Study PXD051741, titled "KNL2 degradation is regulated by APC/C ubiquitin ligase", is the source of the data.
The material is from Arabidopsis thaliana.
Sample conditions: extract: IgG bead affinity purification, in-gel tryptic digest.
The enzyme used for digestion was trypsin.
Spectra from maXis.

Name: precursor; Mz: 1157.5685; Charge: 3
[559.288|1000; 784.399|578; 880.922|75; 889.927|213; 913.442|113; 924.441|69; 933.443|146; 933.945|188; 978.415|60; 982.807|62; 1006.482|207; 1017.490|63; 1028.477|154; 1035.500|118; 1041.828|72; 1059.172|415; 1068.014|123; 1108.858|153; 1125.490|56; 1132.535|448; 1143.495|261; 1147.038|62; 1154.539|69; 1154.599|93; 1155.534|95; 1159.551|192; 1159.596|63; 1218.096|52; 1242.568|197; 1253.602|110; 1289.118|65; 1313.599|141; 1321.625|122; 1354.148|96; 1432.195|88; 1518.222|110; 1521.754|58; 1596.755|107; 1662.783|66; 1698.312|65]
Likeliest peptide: AEEVYGEDVETLVMDEDEQPLEQPIIKPVR [outside chance]; DSNHVHELVEGVIEGETRVLAASMTMEEIFK [outside chance]
Different peptides fit this precursor.
Neutral mass: 3469.684 Da
Fragment matches for the leading candidate:
1521.754,y26++